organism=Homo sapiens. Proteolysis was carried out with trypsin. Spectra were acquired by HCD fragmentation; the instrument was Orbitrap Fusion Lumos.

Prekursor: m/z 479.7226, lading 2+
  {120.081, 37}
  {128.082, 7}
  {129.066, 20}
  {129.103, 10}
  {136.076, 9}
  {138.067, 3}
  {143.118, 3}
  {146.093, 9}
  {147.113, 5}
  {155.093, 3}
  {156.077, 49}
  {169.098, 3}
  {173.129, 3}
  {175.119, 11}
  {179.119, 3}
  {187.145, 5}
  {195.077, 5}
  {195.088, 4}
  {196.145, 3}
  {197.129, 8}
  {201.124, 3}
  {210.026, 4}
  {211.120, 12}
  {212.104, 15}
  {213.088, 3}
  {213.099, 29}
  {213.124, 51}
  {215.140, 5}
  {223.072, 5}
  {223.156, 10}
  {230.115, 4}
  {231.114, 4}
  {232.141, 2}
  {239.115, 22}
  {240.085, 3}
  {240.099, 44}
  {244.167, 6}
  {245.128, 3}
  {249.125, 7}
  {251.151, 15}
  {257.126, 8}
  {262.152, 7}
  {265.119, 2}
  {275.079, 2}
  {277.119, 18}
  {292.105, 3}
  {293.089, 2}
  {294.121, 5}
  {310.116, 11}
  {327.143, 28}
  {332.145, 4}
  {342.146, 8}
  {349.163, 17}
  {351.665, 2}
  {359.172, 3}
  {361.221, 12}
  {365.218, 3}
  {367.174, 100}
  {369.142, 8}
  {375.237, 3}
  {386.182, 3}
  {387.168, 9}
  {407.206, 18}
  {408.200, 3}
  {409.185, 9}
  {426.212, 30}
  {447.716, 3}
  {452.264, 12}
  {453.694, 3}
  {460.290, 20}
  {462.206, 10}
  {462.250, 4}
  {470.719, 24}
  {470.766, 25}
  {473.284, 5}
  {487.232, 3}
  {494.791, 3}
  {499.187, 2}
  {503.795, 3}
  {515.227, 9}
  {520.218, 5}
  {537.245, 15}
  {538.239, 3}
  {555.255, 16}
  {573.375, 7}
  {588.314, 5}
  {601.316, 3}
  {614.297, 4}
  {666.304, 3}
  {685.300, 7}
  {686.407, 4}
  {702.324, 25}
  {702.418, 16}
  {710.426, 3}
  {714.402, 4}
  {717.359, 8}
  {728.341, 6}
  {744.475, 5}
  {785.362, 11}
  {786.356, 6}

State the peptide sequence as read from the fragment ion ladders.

Precursor neutral mass is 957.431 Da (m/z 479.7226, charge state 2+).

y ladder, starting at 19.018 for water plus a proton, read from the C-terminus:
y1 156.077: +137.059 = H
y2 213.099: +57.022 = G
y3 327.143: +114.044 = N
y4 426.212: +99.069 = V
y5 555.255: +129.043 = E
y6 702.324: +147.069 = F
What is left from the last y ion to MH+: 256.11 = a gap consistent with Q + Q

Together the steps give [256.11]FEVNGH, with each open stretch written as its mass.

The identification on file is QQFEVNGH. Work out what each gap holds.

QQ weighs 256.117, for the gap of 256.11.
The whole peptide comes to 957.430 Da, against 957.431 measured.

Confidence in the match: almost certain, 99%
Fragment assignments:
120.081: imm. F
138.067: y1-H2O
156.077: y1
195.088: y2-H2O
213.099: y2
239.115: b2-H2O
240.099: b2-NH3
257.126: b2
310.116: y3-NH3
327.143: y3
351.665: y6++
386.182: b3-H2O
387.168: b3-NH3
408.200: y4-H2O
409.185: y4-NH3
426.212: y4
470.719: precursor-H2O++
515.227: b4-H2O
537.245: y5-H2O
555.255: y5
614.297: b5-H2O
685.300: y6-NH3
702.324: y6
728.341: b6-H2O
785.362: b7-H2O